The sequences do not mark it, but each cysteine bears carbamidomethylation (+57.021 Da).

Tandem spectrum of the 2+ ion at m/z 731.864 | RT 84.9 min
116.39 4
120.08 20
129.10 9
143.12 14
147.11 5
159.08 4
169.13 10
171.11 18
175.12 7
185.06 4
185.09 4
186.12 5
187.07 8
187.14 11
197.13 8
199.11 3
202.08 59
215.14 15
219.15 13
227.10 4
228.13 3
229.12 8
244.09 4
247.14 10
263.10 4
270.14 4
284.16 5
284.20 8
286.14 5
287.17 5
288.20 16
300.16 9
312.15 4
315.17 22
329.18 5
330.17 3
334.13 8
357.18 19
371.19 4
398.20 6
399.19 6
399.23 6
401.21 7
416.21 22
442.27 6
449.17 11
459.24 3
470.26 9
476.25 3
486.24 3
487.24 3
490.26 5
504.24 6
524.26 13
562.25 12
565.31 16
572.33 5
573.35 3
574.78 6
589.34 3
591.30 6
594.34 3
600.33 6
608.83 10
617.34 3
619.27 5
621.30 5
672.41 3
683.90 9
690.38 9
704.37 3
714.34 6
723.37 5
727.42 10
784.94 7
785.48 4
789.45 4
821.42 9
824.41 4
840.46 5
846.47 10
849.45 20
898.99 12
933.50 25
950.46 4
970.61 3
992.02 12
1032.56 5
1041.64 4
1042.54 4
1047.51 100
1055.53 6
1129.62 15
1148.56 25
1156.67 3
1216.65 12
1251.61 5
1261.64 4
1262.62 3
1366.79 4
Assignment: SNITPESIMSDLR, near certain, 99%
Theoretical neutral mass: 1461.7133 Da; Intensity explained: 36%; Bond coverage: 9 of 12; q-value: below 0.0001; From protein: Fructose-1,6-bisphosphatase class 3 (fbp, A0A139KYY2); Location: 2-14; Protein's organism: Bacteroides intestinalis
Explained peaks:
175.12	y1
185.06	b2-NH3
202.08	b2
287.17	a3
288.20	y2
312.15	internal-ESI-H2O
315.17	b3
329.18	internal-NIT
330.17	internal-ESI
398.20	b4-H2O
399.19	b4-NH3
416.21	b4
490.26	y4
524.26	y9++
574.78	y10++
621.30	y5
821.42	y7
824.41	b8-H2O
950.46	y8
1047.51	y9
1148.56	y10
1261.64	y11
Probably co-isolated: FVSPVSGVVTSVER/2 at m/z 731.90, with b2 247.14, y6 690.38, y7 789.45, y8 846.47, y9 933.50, y10 1032.56, y11 1129.62, y12 1216.65

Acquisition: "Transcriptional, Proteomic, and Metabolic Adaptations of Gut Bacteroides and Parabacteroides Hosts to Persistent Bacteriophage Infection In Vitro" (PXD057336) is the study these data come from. Peptides were produced with trypsin as the protease. For these measurements the instrument was Orbitrap Exploris 480 and fragmentation was done by HCD.